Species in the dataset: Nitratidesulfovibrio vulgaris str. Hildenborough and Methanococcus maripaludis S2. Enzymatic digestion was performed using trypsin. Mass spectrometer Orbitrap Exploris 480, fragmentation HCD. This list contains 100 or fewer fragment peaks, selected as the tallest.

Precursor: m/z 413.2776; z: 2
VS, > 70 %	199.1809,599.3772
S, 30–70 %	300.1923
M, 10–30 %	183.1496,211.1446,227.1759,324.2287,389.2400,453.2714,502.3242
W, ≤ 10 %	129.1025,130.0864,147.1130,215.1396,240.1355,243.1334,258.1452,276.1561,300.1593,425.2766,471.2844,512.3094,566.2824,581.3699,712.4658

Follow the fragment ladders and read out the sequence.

Neutral mass 824.541 Da (precursor m/z 413.2776, 2+).

y series, C-terminal end first, starting from the mass of water plus a proton (19.018):
y1 147.1130: +128.0952 = K
y2 276.1561: +129.0431 = E
y3 389.2400: +113.0839 = L/I
y4 502.3242: +113.0842 = L/I
y5 599.3772: +97.0530 = P
y6 712.4658: +113.0886 = L/I
Last y -> MH+ (whole peptide): 113.08 = L/I

The b ladder begins at 1.007 (a proton) and is read from the N-terminus:
b2 227.1759: +226.1686 = a mass that would fit L/I + L/I
b3 324.2287: +97.0528 = P

The matched peptide reads LIPILEK and has a calculated mass of 824.537 Da. The mass differences alone cannot distinguish L from I.

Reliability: near certain, 98%
Peak annotations:
| m/z | ion |
|---|---|
| 129.1025 | y(1)-H2O |
| 130.0864 | y(1)-NH3 |
| 147.1130 | y(1) |
| 183.1496 | int IP-CO |
| 199.1809 | a(2) |
| 211.1446 | int IP |
| 215.1396 | int LE-CO |
| 227.1759 | b(2) |
| 243.1334 | int LE |
| 258.1452 | y(2)-H2O |
| 276.1561 | y(2) |
| 300.1923 | y(5)++ |
| 324.2287 | b(3) |
| 389.2400 | y(3) |
| 453.2714 | int PILE |
| 502.3242 | y(4) |
| 581.3699 | y(5)-H2O |
| 599.3772 | y(5) |
| 712.4658 | y(6) |